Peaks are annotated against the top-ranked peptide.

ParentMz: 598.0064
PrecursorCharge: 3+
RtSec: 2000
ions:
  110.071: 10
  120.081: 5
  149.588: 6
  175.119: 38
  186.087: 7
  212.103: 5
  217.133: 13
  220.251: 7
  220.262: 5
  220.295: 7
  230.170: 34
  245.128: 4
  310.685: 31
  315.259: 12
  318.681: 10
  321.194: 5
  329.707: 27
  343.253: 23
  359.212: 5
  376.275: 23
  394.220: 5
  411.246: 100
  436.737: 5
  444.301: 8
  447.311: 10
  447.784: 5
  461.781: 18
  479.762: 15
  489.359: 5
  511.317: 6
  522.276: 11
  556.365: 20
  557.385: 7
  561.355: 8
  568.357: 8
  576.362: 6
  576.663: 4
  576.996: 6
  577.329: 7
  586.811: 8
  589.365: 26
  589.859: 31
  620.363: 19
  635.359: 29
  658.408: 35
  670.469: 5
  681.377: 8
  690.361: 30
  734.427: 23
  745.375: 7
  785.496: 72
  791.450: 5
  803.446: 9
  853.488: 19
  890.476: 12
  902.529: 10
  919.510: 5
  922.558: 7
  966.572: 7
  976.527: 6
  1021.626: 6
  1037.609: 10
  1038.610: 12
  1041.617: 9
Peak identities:
120.081	immonium F
230.170	intact tag
321.194	y4-NH3 2+
329.707	y4 2+
376.275	y1
447.311	y2
561.355	y3
658.408	y4
690.361	b5
803.446	b6
890.476	b7
902.529	y6
Ranking:
1) (+229.16)-SASTNISPFPNAK(+229.16) 99%
Modifications: a TMT 6/10/11-plex tag on the N-terminus and a TMT 6/10/11-plex tag on K13
Cleavages seen: 7 of 12
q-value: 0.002
Protein: 2-amino-3,7-dideoxy-D-threo-hept-6-ulosonate synthase (DQK91_05055, A0A6P1ZNY8)
Protein positions: 80-92
Species: Oceanidesulfovibrio marinus
Measured neutral mass: 1790.997 Da

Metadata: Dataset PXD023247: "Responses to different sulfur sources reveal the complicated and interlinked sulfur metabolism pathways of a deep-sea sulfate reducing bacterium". This sample is of Oceanidesulfovibrio marinus origin. Sample conditions: run type: fraction series; strain: CS1; material: cells. Proteolytic enzyme: trypsin. Tandem mass spectra were obtained on Q Exactive Plus by means of HCD fragmentation.